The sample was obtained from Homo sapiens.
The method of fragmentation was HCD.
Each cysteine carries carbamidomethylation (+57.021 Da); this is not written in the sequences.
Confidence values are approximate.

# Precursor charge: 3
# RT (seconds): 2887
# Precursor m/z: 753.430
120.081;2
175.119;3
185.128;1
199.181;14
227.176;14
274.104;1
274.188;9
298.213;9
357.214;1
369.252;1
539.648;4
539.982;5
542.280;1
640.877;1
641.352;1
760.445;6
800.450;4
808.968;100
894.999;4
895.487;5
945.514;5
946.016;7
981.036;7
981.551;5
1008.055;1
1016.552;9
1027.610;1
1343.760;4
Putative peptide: LLAATGDPPAAPRPAFVIPEVR
Estimated confidence: 90%
Alternatives: n/a
Calculated monoisotopic mass: 2257.2583 Da
Matched intensity: 88%
Cleavages seen: 9 of 21
Organism: Homo sapiens
Precursor neutral mass: 2257.268 Da
Labelled peaks: 175.119 is y1, 274.188 is y2, 640.877 is y11^2+, 760.445 is y14^2+, 808.968 is y15^2+, 894.999 is y17^2+, 945.514 is y18^2+, 981.036 is y19^2+, 1016.552 is y20^2+, 227.176 is b2, 298.213 is b3, 369.252 is b4, 800.450 is y15-NH3^2+, 199.181 is a2, 185.128 is LA internal, 274.104 is TGD internal, 357.214 is LAAT internal, 120.081 is immonium F, 946.016 is y18^2+ iso1